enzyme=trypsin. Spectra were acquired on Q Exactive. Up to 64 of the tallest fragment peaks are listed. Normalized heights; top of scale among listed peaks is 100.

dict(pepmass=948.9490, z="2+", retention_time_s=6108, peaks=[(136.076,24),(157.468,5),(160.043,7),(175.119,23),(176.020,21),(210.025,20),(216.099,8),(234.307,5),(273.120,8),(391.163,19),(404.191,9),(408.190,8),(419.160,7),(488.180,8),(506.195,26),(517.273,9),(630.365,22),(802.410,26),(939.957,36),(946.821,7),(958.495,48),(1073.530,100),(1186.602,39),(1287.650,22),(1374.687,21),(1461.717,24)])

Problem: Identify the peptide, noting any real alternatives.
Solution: QSGYSSTIN[+0.9840]GVGDLLNDR [near certain, 99%]

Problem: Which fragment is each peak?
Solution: y1 at 175.119, y3 at 404.191, y4 at 517.273, y5 at 630.365, y7 at 802.410, y9 at 958.495, y10 at 1073.530, y11 at 1186.602, y12 at 1287.650, y13 at 1374.687, y14 at 1461.717, b2 at 216.099, b3 at 273.120, b4-NH3 at 419.160, b5-NH3 at 506.195, parent-H2O^2 at 939.957, immonium Y at 136.076

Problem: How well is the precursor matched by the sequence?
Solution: The m/z calculates to 948.9503, so the error is -1.4 ppm.